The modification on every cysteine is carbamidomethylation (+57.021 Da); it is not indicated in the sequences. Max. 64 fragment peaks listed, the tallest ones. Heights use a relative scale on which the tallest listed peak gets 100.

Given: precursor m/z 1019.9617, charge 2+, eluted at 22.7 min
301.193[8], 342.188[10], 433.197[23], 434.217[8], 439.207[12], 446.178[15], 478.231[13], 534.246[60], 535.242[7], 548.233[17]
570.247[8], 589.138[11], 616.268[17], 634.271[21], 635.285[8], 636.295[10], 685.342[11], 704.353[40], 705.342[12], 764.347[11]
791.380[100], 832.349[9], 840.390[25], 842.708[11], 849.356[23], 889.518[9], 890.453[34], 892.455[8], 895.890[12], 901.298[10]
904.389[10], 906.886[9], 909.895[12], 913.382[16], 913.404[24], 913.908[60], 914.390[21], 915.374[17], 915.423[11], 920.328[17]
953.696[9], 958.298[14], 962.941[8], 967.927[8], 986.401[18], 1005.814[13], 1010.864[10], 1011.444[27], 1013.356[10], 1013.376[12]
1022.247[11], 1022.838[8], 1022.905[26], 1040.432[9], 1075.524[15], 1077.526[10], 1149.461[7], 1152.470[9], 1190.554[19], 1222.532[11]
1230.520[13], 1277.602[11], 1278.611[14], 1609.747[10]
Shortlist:
#1 NVQYEQSDGQVSGLTEER (0.99)
Modifications: none; Chemical formula: C83H131N25O35; Calculated monoisotopic mass: 2037.9239 Da; Mass error: -7.4 ppm; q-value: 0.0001; Peptide ends: one end was not made by the enzyme
Peaks accounted for:
m/z 433.197: y(3)
m/z 534.246: y(4)
m/z 704.353: y(6)
m/z 791.380: y(7)
m/z 890.453: y(8)
m/z 1075.524: y(10)
m/z 1190.554: y(11)
m/z 1277.602: y(12)
m/z 913.404: y(16)^2
m/z 962.941: y(17)^2
m/z 634.271: b(5)
m/z 849.356: b(7)
m/z 1149.461: b(10)
m/z 840.390: y(15)-18^2
m/z 904.389: y(16)-18^2
m/z 616.268: b(5)-18
m/z 832.349: b(7)-17
m/z 1230.520: b(11)-18
m/z 1011.444: precursor-17^2
m/z 1278.611: y(12) 13C

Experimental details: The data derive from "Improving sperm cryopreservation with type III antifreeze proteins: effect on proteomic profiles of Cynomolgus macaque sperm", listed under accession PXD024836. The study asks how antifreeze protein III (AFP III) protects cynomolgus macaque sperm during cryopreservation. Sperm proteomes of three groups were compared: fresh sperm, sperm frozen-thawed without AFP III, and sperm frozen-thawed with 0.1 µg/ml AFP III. Recorded for this sample: organism: Macaca fascicularis; material: sperm. Proteins were proteolysed with trypsin. The mass spectrometer was timsTOF Pro.